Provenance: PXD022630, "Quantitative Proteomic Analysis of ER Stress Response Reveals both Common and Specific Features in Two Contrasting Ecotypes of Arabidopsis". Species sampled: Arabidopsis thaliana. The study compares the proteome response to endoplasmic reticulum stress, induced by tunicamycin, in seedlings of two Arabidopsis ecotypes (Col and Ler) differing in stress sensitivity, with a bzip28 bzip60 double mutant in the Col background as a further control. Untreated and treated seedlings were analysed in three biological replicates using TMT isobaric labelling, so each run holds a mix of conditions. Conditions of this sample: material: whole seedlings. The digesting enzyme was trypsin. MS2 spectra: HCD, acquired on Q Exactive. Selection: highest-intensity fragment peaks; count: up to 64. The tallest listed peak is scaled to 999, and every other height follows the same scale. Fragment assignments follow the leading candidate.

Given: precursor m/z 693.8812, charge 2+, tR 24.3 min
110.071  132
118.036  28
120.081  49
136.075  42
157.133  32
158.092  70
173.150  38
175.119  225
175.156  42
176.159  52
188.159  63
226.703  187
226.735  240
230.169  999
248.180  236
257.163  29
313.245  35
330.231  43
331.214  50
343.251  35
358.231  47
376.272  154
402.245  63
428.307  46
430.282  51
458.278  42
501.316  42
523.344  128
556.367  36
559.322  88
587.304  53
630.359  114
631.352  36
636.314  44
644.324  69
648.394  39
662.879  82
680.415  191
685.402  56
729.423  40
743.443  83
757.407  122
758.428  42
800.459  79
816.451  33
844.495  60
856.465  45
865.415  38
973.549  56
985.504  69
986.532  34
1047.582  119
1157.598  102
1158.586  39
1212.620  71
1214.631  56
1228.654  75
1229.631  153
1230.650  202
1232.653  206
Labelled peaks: 175.119 y1+; 402.245 y3+; 630.359 y5+; 743.443 y6+; 800.459 y7+; 587.304 b3+; 644.324 b4+; 757.407 b5+; 856.465 b6+; 985.504 b7+; 1212.620 b9+; 158.092 y1-NH3+; 257.163 y2-NH3+; 559.322 a3+; 729.423 a5+; 230.169 tag ion; 631.352 y5+ 13C
Match: (+229.16)-PMEGIVEQVR (prob. 0.99)
Modifications: a TMT 6/10/11-plex tag on the N-terminus | Chemical formula: C57[13C]4H104N15[15N]O18S | Calculated mass: 1385.7540 Da | Matched intensity: 39% | Cleavages seen: 6 of 9 | Order taken from the database: P1-E3, Q8-V9